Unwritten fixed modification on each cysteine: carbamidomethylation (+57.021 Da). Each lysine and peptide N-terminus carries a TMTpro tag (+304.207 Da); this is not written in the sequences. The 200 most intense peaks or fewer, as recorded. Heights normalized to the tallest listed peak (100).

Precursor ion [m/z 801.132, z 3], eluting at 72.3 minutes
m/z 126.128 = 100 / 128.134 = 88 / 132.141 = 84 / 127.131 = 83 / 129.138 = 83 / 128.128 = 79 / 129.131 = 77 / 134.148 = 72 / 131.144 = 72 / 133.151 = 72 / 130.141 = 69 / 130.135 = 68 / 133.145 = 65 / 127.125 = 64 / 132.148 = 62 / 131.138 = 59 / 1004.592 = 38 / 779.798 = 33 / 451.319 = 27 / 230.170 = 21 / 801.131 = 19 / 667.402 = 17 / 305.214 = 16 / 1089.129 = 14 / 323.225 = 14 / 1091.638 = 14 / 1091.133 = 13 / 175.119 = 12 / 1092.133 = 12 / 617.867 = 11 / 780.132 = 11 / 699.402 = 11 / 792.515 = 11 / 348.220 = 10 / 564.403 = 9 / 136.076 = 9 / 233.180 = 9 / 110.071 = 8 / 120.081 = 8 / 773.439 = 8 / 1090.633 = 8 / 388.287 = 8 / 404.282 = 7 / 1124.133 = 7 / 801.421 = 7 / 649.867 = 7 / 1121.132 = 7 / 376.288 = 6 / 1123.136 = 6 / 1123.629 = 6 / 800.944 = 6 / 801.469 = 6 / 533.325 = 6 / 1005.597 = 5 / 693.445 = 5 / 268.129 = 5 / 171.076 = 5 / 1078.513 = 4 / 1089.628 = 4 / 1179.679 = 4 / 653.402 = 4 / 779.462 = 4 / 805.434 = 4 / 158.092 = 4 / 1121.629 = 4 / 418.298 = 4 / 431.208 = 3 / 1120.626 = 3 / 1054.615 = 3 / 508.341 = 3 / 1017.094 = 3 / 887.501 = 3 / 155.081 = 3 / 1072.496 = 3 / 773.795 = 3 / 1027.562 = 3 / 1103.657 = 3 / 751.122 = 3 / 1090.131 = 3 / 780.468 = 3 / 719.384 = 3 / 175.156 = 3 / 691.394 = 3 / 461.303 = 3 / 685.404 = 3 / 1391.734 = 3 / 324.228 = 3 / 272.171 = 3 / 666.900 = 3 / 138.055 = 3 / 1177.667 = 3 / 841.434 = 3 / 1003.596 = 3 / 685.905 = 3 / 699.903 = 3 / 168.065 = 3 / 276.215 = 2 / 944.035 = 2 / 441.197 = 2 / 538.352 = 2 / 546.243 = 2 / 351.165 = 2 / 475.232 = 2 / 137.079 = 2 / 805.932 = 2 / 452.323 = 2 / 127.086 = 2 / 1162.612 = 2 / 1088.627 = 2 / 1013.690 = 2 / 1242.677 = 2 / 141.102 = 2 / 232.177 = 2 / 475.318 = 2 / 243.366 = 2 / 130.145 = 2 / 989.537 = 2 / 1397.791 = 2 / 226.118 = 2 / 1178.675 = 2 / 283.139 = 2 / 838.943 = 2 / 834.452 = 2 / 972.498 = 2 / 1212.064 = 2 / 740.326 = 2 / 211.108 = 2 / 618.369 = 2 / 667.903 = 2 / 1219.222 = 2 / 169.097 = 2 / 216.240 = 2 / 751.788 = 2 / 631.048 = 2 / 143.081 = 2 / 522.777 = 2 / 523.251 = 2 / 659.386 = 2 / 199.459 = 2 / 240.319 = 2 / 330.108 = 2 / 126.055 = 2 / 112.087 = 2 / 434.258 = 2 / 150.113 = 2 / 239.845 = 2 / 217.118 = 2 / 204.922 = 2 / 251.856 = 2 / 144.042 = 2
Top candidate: VEGEM[Oxidation]KVPDVEIK
Confidence: 99%
Monoisotopic mass: 2400.3756 Da
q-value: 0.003
Measured neutral mass: 2400.374 Da
Fragment assignments: 451.319 -> y1, 564.403 -> y2, 693.445 -> y3, 792.515 -> y4, 1004.592 -> y6, 1103.657 -> y7, 404.282 -> b1, 533.325 -> b2, 719.384 -> b4, 649.867 -> b6(2+), 1397.791 -> b7, 699.402 -> b7(2+), 805.434 -> b9(2+), 376.288 -> a1, 691.394 -> a4, 779.798 -> precursor-64(3+), 801.131 -> precursor(3+), 441.197 -> internal-PDVE, 305.214 -> intact tag, 126.128 -> reporter, 127.125 -> reporter, 127.131 -> reporter, 128.128 -> reporter, 128.134 -> reporter, 129.131 -> reporter, 129.138 -> reporter, 130.135 -> reporter, 130.141 -> reporter, 130.145 -> reporter, 131.138 -> reporter, 131.144 -> reporter, 132.141 -> reporter, 132.148 -> reporter, 133.145 -> reporter, 133.151 -> reporter, 134.148 -> reporter, 452.323 -> y1 isotope, 699.903 -> b7(2+) isotope, 780.132 -> precursor-64(3+) isotope, 780.468 -> precursor-64(3+) 2nd isotope, 801.469 -> precursor(3+) isotope, 805.932 -> b9(2+) isotope, 1005.597 -> y6 isotope

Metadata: The sample was obtained from Homo sapiens. Proteolysis: trypsin. Instrument = Orbitrap Exploris 480; fragmentation = HCD.